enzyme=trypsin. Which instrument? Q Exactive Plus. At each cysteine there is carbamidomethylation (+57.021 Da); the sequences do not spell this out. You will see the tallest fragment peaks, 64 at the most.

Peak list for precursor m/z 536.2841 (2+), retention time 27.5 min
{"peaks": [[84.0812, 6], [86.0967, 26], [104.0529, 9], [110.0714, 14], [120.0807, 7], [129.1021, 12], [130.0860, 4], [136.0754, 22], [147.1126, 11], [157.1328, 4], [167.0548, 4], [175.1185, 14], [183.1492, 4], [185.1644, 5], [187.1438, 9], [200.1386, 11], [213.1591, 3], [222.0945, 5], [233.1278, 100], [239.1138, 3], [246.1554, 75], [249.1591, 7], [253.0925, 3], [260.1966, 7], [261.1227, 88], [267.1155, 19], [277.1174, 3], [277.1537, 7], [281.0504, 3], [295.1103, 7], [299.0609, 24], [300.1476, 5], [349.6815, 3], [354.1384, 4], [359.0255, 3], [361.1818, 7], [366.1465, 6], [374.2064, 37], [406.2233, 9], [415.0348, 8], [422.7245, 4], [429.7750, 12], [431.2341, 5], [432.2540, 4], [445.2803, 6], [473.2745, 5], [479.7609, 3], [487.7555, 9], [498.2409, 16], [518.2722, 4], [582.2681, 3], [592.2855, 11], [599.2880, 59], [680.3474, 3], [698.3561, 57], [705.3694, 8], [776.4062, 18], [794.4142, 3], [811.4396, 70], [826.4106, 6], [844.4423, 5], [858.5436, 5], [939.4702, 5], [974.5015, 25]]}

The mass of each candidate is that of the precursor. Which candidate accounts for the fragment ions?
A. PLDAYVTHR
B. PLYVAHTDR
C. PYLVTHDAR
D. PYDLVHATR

PYLVTHDAR, option C. Matches among the b and y ions: 3 for A, 9 for B, 16 for C and 6 for D.

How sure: 99%
Explained peaks: a2 233.13, b2 261.12, y2 246.16, y7 811.44, y5 599.29, y6 698.36, b3 374.21, immonium L/I 86.10, y8 974.50, immonium Y 136.08, y4 498.24, immonium H 110.07, y1 175.12, y7^2+ 406.22, y8^2+ 487.76, internal-YL-CO 249.16, y3 361.18, internal-YL 277.15, b7 826.41, a4 445.28, b4 473.27, y5^2+ 300.15, internal-LV-CO 185.16, internal-THD 354.14, y6^2+ 349.68, internal-HD 253.09, internal-TH 239.11, y7-NH3 794.41, y6-H2O 680.35, internal-LV 213.16